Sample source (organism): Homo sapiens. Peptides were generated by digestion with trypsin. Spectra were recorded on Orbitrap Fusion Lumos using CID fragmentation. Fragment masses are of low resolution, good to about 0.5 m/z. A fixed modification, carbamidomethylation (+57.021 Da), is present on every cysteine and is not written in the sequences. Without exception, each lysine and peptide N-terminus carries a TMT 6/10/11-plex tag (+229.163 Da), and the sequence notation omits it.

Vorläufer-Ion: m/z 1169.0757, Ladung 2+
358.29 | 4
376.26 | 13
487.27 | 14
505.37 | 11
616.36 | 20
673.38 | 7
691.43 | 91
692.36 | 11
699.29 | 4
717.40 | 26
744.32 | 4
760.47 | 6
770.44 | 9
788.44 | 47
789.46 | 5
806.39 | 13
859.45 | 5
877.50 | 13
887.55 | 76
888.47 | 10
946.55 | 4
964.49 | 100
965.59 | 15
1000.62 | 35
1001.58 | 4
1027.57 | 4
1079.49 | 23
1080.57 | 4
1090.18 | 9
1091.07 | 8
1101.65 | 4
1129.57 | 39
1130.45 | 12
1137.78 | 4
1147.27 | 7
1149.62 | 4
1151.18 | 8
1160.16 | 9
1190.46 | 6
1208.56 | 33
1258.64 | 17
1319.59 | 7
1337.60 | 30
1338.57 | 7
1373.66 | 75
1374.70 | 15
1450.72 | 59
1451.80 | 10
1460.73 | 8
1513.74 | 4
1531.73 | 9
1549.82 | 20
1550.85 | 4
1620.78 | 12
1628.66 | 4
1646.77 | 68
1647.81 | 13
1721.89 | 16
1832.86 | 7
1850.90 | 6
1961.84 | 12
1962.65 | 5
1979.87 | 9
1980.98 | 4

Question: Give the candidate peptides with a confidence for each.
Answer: QEETAVLEEDSADWEK (prob. 99%)

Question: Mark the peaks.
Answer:
mz,ion
964.49,y6
691.43,y3
887.55,b6
1373.66,b10
1646.77,b13
1450.72,y10
788.44,b5
1129.57,b8
1000.62,b7
1208.56,y8
1337.60,y9
717.40,b4
1079.49,y7
616.36,b3
1549.82,y11
1258.64,b9
1721.89,y13
965.59,y6 M+1
1374.70,b10 M+1
487.27,b2
877.50,y5
1647.81,b13 M+1
806.39,y4
376.26,y1
1961.84,b15
1620.78,y12
1130.45,b8 M+1
692.36,y3 M+1
505.37,y2
1451.80,y10 M+1
888.47,b6 M+1
1531.73,b12
1979.87,y15
770.44,b5-H2O
1160.16,precursor-H2O++
1460.73,b11
1338.57,y9 M+1
673.38,y3-H2O
1319.59,y9-H2O
1190.46,y8-H2O
760.47,a5
1850.90,y14
1962.65,b15 M+1
1980.98,y15 M+1
699.29,b4-H2O
1513.74,b12-H2O
1550.85,y11 M+1
1001.58,b7 M+1
1080.57,y7 M+1
1628.66,b13-H2O
1101.65,a8
946.55,y6-H2O

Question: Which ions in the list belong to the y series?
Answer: y1, y2, y3, y4, y5, y6, y7, y8, y9, y10, y11, y12, y13, y14 and y15.

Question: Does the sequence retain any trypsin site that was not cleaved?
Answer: No site was missed.

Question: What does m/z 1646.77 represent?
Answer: The ion at m/z 1646.77 is b13, corresponding to the first 13 residues (QEETAVLEEDSAD), charge 1+.

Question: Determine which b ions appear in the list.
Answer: b2, b3, b4, b5, b6, b7, b8, b9, b10, b11, b12, b13 and b15.